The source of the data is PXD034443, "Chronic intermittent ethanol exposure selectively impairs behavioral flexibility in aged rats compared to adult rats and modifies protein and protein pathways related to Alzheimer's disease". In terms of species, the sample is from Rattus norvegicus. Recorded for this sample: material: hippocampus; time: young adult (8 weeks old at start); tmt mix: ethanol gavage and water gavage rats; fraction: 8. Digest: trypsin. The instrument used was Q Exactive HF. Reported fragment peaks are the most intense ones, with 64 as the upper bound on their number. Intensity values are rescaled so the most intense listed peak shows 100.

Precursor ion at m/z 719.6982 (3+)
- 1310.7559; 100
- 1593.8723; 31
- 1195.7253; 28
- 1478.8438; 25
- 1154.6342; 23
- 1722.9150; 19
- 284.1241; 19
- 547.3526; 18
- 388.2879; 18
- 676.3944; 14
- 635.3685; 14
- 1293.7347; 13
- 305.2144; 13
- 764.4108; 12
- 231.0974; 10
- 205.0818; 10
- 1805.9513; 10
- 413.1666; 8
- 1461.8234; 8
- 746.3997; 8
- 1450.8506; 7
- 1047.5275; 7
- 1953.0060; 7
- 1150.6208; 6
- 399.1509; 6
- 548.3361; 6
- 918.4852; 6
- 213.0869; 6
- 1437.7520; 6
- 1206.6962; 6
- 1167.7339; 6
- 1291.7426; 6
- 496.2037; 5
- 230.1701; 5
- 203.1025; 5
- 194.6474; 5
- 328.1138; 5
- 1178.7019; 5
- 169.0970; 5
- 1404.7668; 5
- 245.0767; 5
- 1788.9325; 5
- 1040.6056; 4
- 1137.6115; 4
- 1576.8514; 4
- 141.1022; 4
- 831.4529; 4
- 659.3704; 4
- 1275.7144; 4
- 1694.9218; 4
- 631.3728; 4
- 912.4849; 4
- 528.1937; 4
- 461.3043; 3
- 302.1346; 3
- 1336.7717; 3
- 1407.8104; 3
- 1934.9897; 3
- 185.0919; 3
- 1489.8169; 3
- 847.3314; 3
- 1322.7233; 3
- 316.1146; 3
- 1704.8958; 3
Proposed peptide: NK[+304.2071]ESK[+304.2071]DPADETEAD - 99%
Calculated mass: 2156.0730 Da | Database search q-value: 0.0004 | Neutral mass: 2156.073 Da
Fragment annotation: b6 at 1310.7559; b9 at 1593.8723; b5 at 1195.7253; b8 at 1478.8438; b10 at 1722.9150; int. DPA at 284.1241; b2 at 547.3526; b3 at 676.3944; int. SK[+304.2071]D at 635.3685; b6-17 at 1293.7347; tag ion at 305.2144; int. ESK[+304.2071]D at 764.4108; int. ET at 231.0974; y2 at 205.0818; b11-18 at 1805.9513; int. PADE at 413.1666; b8-17 at 1461.8234; b4-17 at 746.3997; a8 at 1450.8506; b12 at 1953.0060; int. DPAD at 399.1509; int. K[+304.2071]D at 548.3361; int. DP at 213.0869; a5 at 1167.7339; int. ET-28 at 203.1025; b5-17 at 1178.7019; int. PA at 169.0970; int. DE at 245.0767; b9-17 at 1576.8514; int. PA-28 at 141.1022; b3-17 at 659.3704; a10 at 1694.9218; b11^2+ at 912.4849; int. TEA at 302.1346; b7 at 1407.8104; b12-18 at 1934.9897; int. DP-28 at 185.0919; y8 at 847.3314; y3-18 at 316.1146; b10-18 at 1704.8958